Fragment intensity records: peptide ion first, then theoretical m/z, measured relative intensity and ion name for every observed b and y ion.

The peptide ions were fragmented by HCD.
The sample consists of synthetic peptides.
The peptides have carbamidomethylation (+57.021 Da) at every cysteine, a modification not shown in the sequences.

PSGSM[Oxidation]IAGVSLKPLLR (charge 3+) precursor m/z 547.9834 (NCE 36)
[
- 175.119 (15) (y1),
- 185.092 (10) (b2),
- 242.114 (3) (b3),
- 249.674 (4) (y4 2+),
- 288.203 (3) (y2),
- 313.721 (4) (y5 2+),
- 329.146 (4) (b4),
- 401.287 (3) (y3),
- 413.779 (6) (y7 2+),
- 463.313 (3) (y8 2+),
- 476.181 (14) (b5),
- 491.824 (8) (y9 2+),
- 498.340 (100) (y4),
- 527.343 (12) (y10 2+),
- 583.885 (6) (y11 2+),
- 589.265 (11) (b6),
- 626.435 (26) (y5),
- 657.402 (2) (y12 2+),
- 660.302 (5) (b7),
- 717.324 (7) (b8),
- 729.429 (2) (y14 2+),
- 739.519 (15) (y6),
- 772.945 (6) (y15 2+),
- 816.392 (3) (b9),
- 826.551 (51) (y7),
- 903.424 (3) (b10),
- 925.619 (8) (y8),
- 982.641 (45) (y9),
- 1053.678 (36) (y10),
- 1166.762 (8) (y11)
]

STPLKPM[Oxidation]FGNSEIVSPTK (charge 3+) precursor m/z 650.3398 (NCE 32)
[
- 147.113 (14) (y1),
- 189.087 (69) (b2),
- 248.160 (8) (y2),
- 286.140 (3) (b3),
- 322.703 (3) (y6 2+),
- 345.213 (70) (y3),
- 432.245 (65) (y4),
- 531.314 (48) (y5),
- 545.273 (5) (b10 2+),
- 644.398 (44) (y6),
- 711.850 (52) (y13 2+),
- 759.387 (1) (b14 2+),
- 773.440 (23) (y7),
- 775.898 (45) (y14 2+),
- 832.440 (20) (y15 2+),
- 860.472 (22) (y8),
- 880.966 (100) (y16 2+),
- 974.515 (12) (y9),
- 975.497 (6) (b9),
- 1031.537 (12) (y10),
- 1178.605 (10) (y11),
- 1325.641 (2) (y12),
- 1422.693 (40) (y13)
]

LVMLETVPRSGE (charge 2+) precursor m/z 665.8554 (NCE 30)
[
- 148.060 (2) (y1),
- 213.160 (82) (b2),
- 344.200 (41) (b3),
- 448.215 (4) (y4),
- 457.284 (7) (b4),
- 494.259 (1) (y9 2+),
- 545.268 (100) (y5),
- 559.779 (3) (y10 2+),
- 586.327 (3) (b5),
- 609.313 (2) (y11 2+),
- 644.336 (26) (y6),
- 687.375 (3) (b6),
- 745.384 (76) (y7),
- 786.443 (2) (b7),
- 874.427 (84) (y8),
- 987.511 (49) (y9),
- 1118.551 (54) (y10),
- 1217.620 (3) (y11)
]

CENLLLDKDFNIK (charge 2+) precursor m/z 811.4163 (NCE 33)
[
- 147.113 (37) (y1),
- 260.197 (27) (y2),
- 290.081 (56) (b2),
- 374.240 (14) (y3),
- 404.123 (100) (b3),
- 517.208 (39) (b4),
- 521.308 (22) (y4),
- 553.316 (9) (y9 2+),
- 636.335 (12) (y5),
- 666.880 (11) (y11 2+),
- 764.430 (28) (y6),
- 879.457 (39) (y7),
- 992.541 (56) (y8),
- 1101.525 (15) (b9),
- 1105.625 (53) (y9),
- 1218.709 (20) (y10),
- 1332.752 (18) (y11),
- 1362.636 (12) (b11)
]

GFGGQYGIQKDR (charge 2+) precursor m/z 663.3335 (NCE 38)
[
- 175.119 (60) (y1),
- 205.097 (29) (b2),
- 262.119 (16) (b3),
- 290.146 (17) (y2),
- 319.140 (8) (b4),
- 358.706 (5) (y6 2+),
- 418.241 (23) (y3),
- 440.238 (10) (y7 2+),
- 447.199 (3) (b5),
- 532.778 (5) (y9 2+),
- 546.299 (41) (y4),
- 561.289 (11) (y10 2+),
- 576.278 (2) (b11 2+),
- 610.262 (1) (b6),
- 634.823 (3) (y11 2+),
- 659.383 (18) (y5),
- 716.405 (100) (y6),
- 879.468 (79) (y7),
- 1007.527 (9) (y8),
- 1064.548 (10) (y9),
- 1121.570 (35) (y10)
]